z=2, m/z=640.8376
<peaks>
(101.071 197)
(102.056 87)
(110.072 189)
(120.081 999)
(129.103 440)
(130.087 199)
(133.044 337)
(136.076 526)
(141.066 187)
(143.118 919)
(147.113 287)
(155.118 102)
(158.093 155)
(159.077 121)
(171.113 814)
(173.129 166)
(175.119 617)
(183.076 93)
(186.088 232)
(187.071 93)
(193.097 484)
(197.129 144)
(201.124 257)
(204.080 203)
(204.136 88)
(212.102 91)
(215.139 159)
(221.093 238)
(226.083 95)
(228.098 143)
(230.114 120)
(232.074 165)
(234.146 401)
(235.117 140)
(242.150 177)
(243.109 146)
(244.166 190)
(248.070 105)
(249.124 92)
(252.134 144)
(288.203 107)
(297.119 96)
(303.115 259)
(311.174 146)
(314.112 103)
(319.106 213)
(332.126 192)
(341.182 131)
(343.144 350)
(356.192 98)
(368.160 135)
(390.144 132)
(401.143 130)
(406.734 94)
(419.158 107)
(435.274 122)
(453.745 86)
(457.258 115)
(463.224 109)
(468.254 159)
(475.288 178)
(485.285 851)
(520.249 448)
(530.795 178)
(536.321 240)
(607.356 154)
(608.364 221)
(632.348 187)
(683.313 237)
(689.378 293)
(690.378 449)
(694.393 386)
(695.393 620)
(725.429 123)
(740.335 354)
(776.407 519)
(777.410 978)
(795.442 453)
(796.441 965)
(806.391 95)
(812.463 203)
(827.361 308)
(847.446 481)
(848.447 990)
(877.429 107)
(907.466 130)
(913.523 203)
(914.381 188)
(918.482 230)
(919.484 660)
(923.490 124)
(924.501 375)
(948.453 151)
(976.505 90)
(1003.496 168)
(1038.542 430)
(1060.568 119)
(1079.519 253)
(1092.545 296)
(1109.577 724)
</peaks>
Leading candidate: GYFTSHLAAVSK, secure
Elemental formula: C59H89N15O17 | Calculated mass: 1279.6561 Da | Precursor mass error: +3.6 ppm | Intensity explained: 22% | Backbone bonds with an ion: 9 of 11 | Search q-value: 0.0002 | Protein: Uncharacterized protein (SMACR_08461, A0A8S8ZEN4) | Position in protein: 114-125 | Organism: Sordaria macrospora | Precursor neutral mass: 1279.661 Da | Order not shown by the fragments: G1-Y2, H6-L7
Matched peaks: immonium F at 120.081; immonium Y at 136.076; a2 at 193.097; y8-NH3 at 795.442; y1-H2O at 129.103; y2 at 234.146; y1 at 147.113; b2 at 221.093; y8 at 812.463; y9 at 913.523; y1-NH3 at 130.087; immonium H at 110.072; y5 at 475.288; y10++ at 530.795; b9 at 948.453; b3 at 368.160; y7 at 725.429; y10 at 1060.568; y9++ at 457.258; b8 at 877.429; b7 at 806.391; y8++ at 406.734

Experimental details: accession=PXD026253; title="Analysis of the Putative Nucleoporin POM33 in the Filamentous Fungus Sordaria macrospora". Derived from Sordaria macrospora. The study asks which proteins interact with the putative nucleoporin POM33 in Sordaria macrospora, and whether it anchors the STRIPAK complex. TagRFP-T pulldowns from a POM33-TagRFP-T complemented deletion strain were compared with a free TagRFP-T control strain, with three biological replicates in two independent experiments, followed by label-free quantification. Sample details: material: mycelium; medium: biomalt maize medium (BMM), liquid; time: 3 days growth; extract: anti-TagRFP-T pulldown, in-gel tryptic digest. The digesting enzyme was trypsin. The instrument in this experiment was Q Exactive HF. Processing: isotope clusters collapsed and converted to charge 1; other peaks left as measured.